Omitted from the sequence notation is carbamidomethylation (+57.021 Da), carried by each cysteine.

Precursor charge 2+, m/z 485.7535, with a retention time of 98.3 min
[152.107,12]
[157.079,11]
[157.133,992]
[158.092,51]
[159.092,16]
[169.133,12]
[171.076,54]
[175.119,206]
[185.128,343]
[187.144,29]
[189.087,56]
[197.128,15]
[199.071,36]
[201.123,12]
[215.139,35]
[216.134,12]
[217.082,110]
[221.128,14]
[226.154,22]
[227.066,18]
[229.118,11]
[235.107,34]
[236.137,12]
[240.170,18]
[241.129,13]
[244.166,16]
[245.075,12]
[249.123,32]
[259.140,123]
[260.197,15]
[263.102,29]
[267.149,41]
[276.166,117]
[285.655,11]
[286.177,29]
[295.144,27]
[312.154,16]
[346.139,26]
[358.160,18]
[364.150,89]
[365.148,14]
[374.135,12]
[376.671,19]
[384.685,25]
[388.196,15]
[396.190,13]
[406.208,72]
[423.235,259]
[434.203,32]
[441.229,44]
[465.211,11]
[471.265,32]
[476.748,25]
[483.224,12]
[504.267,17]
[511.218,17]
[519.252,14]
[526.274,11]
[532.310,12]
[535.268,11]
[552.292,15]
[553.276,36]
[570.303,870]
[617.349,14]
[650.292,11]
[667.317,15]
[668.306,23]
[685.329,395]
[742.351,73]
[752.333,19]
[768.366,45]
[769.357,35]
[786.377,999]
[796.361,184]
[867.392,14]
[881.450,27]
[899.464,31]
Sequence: ALTDFFTR (99%)
Mods: none | Elemental formula: C45H67N11O13 | Precursor error: +0.5 ppm | Backbone bonds with an ion: 7 of 7 | Source protein: Hydrolase, alpha/beta fold family (SPO1258, Q5LU02) | Position in protein: 167-174 | Measured neutral mass: 969.492 Da | Residues whose order the peaks leave open: none
Fragment assignments: 175.119: y1, 276.166: y2, 423.235: y3, 570.303: y4, 285.655: y4++, 685.329: y5, 786.377: y6, 899.464: y7, 185.128: b2, 286.177: b3, 158.092: y1-NH3, 259.140: y2-NH3, 406.208: y3-NH3, 552.292: y4-H2O, 553.276: y4-NH3, 667.317: y5-H2O, 668.306: y5-NH3, 768.366: y6-H2O, 769.357: y6-NH3, 384.685: y6-H2O++, 881.450: y7-H2O, 441.229: y7-H2O++, 157.133: a2, 476.748: precursor-H2O++, 187.144: internal LT-CO, 189.087: internal TD-CO, 197.128: internal LT-H2O, 199.071: internal TD-H2O, 215.139: internal LT, 217.082: internal TD, 221.128: internal FT-CO, 235.107: internal DF-CO, 249.123: internal FT, 263.102: internal DF, 267.149: internal FF-CO, 295.144: internal FF, 346.139: internal TDF-H2O, 364.150: internal TDF, 396.190: internal FFT, 511.218: internal TDFF
Likely co-fragmented peptide: FKGADMALLDEIK (3+, m/z 484.26): 260.197: y2, 504.267: y4, 519.252: b5, 617.349: y5, 650.292: b6

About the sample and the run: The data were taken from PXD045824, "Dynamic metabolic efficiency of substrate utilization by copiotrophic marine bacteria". The study covers Alteromonas macleodii and Ruegeria pomeroyi DSS-3. The sample: strain: DSS-3; material: cells; medium: glucose + acetate. Protein cleavage by trypsin. The instrument in this experiment was Orbitrap Fusion.